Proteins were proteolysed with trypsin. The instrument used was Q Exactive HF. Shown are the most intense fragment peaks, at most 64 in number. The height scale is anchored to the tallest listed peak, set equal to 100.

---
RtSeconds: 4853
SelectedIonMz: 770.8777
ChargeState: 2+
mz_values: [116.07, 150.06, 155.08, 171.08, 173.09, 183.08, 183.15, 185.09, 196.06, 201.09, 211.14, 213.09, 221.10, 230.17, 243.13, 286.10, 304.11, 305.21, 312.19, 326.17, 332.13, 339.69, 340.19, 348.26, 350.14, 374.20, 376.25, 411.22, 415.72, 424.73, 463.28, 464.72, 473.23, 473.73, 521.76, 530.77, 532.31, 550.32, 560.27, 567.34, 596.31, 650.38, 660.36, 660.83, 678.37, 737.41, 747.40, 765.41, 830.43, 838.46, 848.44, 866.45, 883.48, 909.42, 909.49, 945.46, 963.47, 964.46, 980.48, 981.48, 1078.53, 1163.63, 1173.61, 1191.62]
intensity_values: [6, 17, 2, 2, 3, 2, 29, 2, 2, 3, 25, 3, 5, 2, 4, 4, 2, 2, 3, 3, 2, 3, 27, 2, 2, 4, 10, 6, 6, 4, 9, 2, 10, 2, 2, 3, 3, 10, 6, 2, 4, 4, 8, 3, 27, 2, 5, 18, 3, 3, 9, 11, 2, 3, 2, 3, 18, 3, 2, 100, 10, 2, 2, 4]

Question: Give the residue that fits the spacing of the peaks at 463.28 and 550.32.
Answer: The gap is 87.04, which matches serine (S), residue mass 87.03.

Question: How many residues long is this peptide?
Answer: Number of residues: 12.

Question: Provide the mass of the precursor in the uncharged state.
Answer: Result 1539.741 Da; calc: (m/z − 1.00728) × 2.

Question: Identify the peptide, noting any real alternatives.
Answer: [TMTpro]-ASSQSTDPLEAM 0.99

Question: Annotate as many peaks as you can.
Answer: 150.06: y1, 221.10: y2, 350.14: y3, 560.27: y5, 376.25: b1, 463.28: b2, 550.32: b3, 678.37: b4, 765.41: b5, 866.45: b6, 981.48: b7, 1078.53: b8, 1191.62: b9, 332.13: y3-18, 532.31: b3-18, 660.36: b4-18, 747.40: b5-18, 848.44: b6-18, 963.47: b7-18, 964.46: b7-17, 1173.61: b9-18, 348.26: a1, 650.38: a4, 737.41: a5, 838.46: a6, 1163.63: a9, 173.09: internal EA-28, 183.08: internal EA-18, 183.15: internal PL-28, 185.09: internal DP-28, 201.09: internal EA, 211.14: internal PL, 213.09: internal DP, 243.13: internal LE, 286.10: internal STD-18, 304.11: internal STD, 326.17: internal DPL, 340.19: internal PLE, 411.22: internal PLEA, 305.21: tag ion

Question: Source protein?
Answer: Pyruvate kinase PKM (Pkm, P11980), residues 401 to 412 (not unique: other genes encoding it, 1).

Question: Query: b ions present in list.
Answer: b1, b2, b3, b4, b5, b6, b7, b8 and b9.

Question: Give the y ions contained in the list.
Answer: y1, y2, y3 and y5.